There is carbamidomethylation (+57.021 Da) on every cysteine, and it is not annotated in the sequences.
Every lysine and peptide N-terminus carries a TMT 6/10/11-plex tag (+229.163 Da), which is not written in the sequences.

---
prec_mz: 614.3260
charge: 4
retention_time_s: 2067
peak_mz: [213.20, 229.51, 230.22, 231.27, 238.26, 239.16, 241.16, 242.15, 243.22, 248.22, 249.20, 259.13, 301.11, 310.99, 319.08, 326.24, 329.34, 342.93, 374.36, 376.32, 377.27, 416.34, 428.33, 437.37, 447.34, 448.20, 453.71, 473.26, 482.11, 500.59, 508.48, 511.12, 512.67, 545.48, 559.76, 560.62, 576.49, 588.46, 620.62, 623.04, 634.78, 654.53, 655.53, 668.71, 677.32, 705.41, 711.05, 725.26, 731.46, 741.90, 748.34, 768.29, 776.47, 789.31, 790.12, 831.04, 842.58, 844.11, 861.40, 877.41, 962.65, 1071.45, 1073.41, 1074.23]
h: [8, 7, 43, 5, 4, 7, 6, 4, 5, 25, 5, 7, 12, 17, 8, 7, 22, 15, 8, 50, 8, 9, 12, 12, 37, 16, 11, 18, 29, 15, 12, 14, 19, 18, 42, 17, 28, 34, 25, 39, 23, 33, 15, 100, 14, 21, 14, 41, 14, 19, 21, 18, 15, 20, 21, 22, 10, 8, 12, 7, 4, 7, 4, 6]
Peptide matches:
  KMEDGVGCLETAEEAK [firm, 99%]
Mods: only the fixed ones | Chemical formula: C95[13C]12H179N22[15N]3O35S2 | Monoisotopic mass: 2453.2750 Da | Mass error: -0.1 ppm | Intensity explained: 36% | Source protein: Myosin-9 (Myh9, Q8VDD5) | Protein positions: 1372-1387 | Observed mass: 2453.275 Da | Order not fixed by the main ion series: K1-D4, G5-G7, C8-L9
Assigned peaks: {"y1": 376.32, "y1 M+1": 377.27, "y2": 447.34, "b4(2+)": 482.11, "y3": 576.49, "b7(2+)": 588.46, "b8(2+) or y10(2+)": 668.71, "y4": 705.41, "b9(2+)": 725.26, "y5": 776.47, "b10(2+)": 789.31, "b11-H2O(2+)": 831.04, "y6": 877.41, "b4": 962.65}

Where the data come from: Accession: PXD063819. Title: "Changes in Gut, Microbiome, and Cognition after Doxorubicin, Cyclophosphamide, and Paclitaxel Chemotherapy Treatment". Sampled organism(s): Mus musculus. The proteins had been digested by trypsin. Measured on Orbitrap Eclipse. Fragments were measured at unit resolution, so match them within 0.5 m/z.